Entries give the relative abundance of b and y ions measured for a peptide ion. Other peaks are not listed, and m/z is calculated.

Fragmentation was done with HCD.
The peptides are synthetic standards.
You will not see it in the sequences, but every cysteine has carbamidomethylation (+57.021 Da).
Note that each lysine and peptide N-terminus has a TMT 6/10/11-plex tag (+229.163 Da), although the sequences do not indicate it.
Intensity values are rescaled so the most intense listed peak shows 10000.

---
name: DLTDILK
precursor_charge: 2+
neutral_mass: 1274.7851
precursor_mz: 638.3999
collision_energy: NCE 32
peakList:
- {peak_mz: 931.603, rel: 2600, label: "y6"}
- {peak_mz: 900.524, rel: 2400, label: "b6"}
- {peak_mz: 818.518, rel: 2800, label: "y5"}
- {peak_mz: 787.440, rel: 2900, label: "b5"}
- {peak_mz: 717.471, rel: 2000, label: "y4"}
- {peak_mz: 674.356, rel: 10000, label: "b4"}
- {peak_mz: 602.444, rel: 7100, label: "y3"}
- {peak_mz: 559.329, rel: 1600, label: "b3"}
- {peak_mz: 489.360, rel: 2700, label: "y2"}
- {peak_mz: 458.281, rel: 2400, label: "b2"}
- {peak_mz: 376.276, rel: 4399, label: "y1"}
- {peak_mz: 345.197, rel: 4299, label: "b1"}

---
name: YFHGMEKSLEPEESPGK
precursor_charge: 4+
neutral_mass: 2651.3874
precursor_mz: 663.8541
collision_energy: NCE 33
peakList:
- {peak_mz: 1062.030, rel: 800, label: "b14 2+"}
- {peak_mz: 1018.514, rel: 1700, label: "b13 2+"}
- {peak_mz: 988.524, rel: 200, label: "y14 2+"}
- {peak_mz: 972.520, rel: 900, label: "y7"}
- {peak_mz: 953.992, rel: 1100, label: "b12 2+"}
- {peak_mz: 894.493, rel: 200, label: "y12 2+"}
- {peak_mz: 875.467, rel: 400, label: "y6"}
- {peak_mz: 840.945, rel: 9600, label: "b10 2+"}
- {peak_mz: 829.972, rel: 100, label: "y11 2+"}
- {peak_mz: 776.423, rel: 1899, label: "b9 2+"}
- {peak_mz: 746.425, rel: 1600, label: "y5"}
- {peak_mz: 719.881, rel: 700, label: "b8 2+"}
- {peak_mz: 708.356, rel: 1100, label: "b14 3+"}
- {peak_mz: 679.345, rel: 2100, label: "b13 3+"}
- {peak_mz: 677.361, rel: 900, label: "b3"}
- {peak_mz: 676.365, rel: 800, label: "b7 2+"}
- {peak_mz: 636.331, rel: 2300, label: "b12 3+"}
- {peak_mz: 617.382, rel: 5098, label: "y4"}
- {peak_mz: 593.316, rel: 1899, label: "b11 3+"}
- {peak_mz: 560.966, rel: 7100, label: "b10 3+"}
- {peak_mz: 540.302, rel: 1000, label: "b2"}
- {peak_mz: 530.350, rel: 9902, label: "y3"}
- {peak_mz: 517.951, rel: 1100, label: "b9 3+"}
- {peak_mz: 497.736, rel: 500, label: "b6 2+"}
- {peak_mz: 486.764, rel: 1400, label: "y7 2+"}
- {peak_mz: 480.257, rel: 2100, label: "b8 3+"}
- {peak_mz: 451.246, rel: 900, label: "b7 3+"}
- {peak_mz: 433.297, rel: 4299, label: "y2"}
- {peak_mz: 393.234, rel: 500, label: "b1"}
- {peak_mz: 376.276, rel: 1899, label: "y1"}
- {peak_mz: 367.695, rel: 1300, label: "b4 2+"}
- {peak_mz: 339.184, rel: 800, label: "b3 2+"}
- {peak_mz: 309.195, rel: 1200, label: "y4 2+"}
- {peak_mz: 265.679, rel: 10000, label: "y3 2+"}

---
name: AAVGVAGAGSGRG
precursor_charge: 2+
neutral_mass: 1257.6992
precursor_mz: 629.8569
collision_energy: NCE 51
peakList:
- {peak_mz: 958.506, rel: 300, label: "y12"}
- {peak_mz: 788.401, rel: 1100, label: "y10"}
- {peak_mz: 755.461, rel: 1000, label: "b7"}
- {peak_mz: 731.379, rel: 300, label: "y9"}
- {peak_mz: 698.440, rel: 1100, label: "b6"}
- {peak_mz: 632.311, rel: 900, label: "y8"}
- {peak_mz: 627.403, rel: 3501, label: "b5"}
- {peak_mz: 561.274, rel: 800, label: "y7"}
- {peak_mz: 528.334, rel: 8501, label: "b4"}
- {peak_mz: 504.252, rel: 800, label: "y6"}
- {peak_mz: 471.313, rel: 3101, label: "b3"}
- {peak_mz: 433.215, rel: 700, label: "y5"}
- {peak_mz: 376.194, rel: 600, label: "y4"}
- {peak_mz: 372.244, rel: 7798, label: "b2"}
- {peak_mz: 301.207, rel: 10000, label: "b1"}
- {peak_mz: 289.162, rel: 600, label: "y3"}
- {peak_mz: 232.140, rel: 700, label: "y2"}

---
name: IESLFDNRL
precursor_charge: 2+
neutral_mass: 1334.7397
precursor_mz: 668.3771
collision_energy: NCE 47
peakList:
- {peak_mz: 993.500, rel: 571, label: "y8"}
- {peak_mz: 934.508, rel: 1714, label: "b6"}
- {peak_mz: 864.457, rel: 571, label: "y7"}
- {peak_mz: 819.481, rel: 714, label: "b5"}
- {peak_mz: 777.425, rel: 286, label: "y6"}
- {peak_mz: 672.413, rel: 3428, label: "b4"}
- {peak_mz: 664.341, rel: 286, label: "y5"}
- {peak_mz: 559.329, rel: 6572, label: "b3"}
- {peak_mz: 517.273, rel: 143, label: "y4"}
- {peak_mz: 472.297, rel: 5288, label: "b2"}
- {peak_mz: 402.246, rel: 10000, label: "y3"}
- {peak_mz: 343.254, rel: 3999, label: "b1"}
- {peak_mz: 288.203, rel: 857, label: "y2"}
- {peak_mz: 132.102, rel: 286, label: "y1"}